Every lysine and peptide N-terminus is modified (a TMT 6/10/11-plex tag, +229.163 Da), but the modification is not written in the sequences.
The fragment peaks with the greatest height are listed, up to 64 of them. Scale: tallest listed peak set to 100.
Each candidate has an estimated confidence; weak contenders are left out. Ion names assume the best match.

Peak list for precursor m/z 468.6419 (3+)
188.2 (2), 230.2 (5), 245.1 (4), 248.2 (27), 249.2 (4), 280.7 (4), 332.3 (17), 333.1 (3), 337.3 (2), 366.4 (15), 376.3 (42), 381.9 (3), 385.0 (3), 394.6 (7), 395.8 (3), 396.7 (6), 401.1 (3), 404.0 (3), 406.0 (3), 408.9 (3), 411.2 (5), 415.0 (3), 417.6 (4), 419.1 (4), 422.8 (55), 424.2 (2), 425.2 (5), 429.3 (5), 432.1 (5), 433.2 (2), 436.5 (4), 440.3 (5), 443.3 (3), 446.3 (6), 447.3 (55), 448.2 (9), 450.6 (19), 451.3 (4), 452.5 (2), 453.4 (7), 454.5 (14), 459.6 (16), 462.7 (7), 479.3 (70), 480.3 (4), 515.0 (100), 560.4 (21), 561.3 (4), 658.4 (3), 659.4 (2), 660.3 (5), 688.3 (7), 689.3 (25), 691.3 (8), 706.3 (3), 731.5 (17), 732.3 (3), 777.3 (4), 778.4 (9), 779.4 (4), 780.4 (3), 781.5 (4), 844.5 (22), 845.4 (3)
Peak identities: y1+ +K = 376.3, y2+ +A = 447.3, y3+ +L = 560.4, y4++ +L = 337.3, b4+ = 660.3, b5+ +A = 731.5, b5++ = 366.4, b6+ +L = 844.5, b6++ = 422.8, b8++ +LA = 515.0, b7++ or y7++ = 479.3, y3+ isotope = 561.3, b5+ isotope = 732.3, b6+ isotope = 845.4
Best candidate: M[+15.9949]AVLALLAK
ID confidence: 0.99
Also possible: none found
Theoretical neutral mass: 1402.8987 Da
Share of listed intensity explained: 57%
Bond coverage: 5 of 8
Protein match: DNA-dependent protein kinase catalytic subunit (PRKDC, P78527)
Species: Homo sapiens
Precursor neutral mass: 1402.904 Da

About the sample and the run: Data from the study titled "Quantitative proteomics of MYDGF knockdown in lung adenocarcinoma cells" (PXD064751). organism=Homo sapiens. Enzymatic digestion was performed using trypsin. Setup: Orbitrap Fusion Lumos, CID. Fragments were measured at unit resolution, so match them within 0.5 m/z.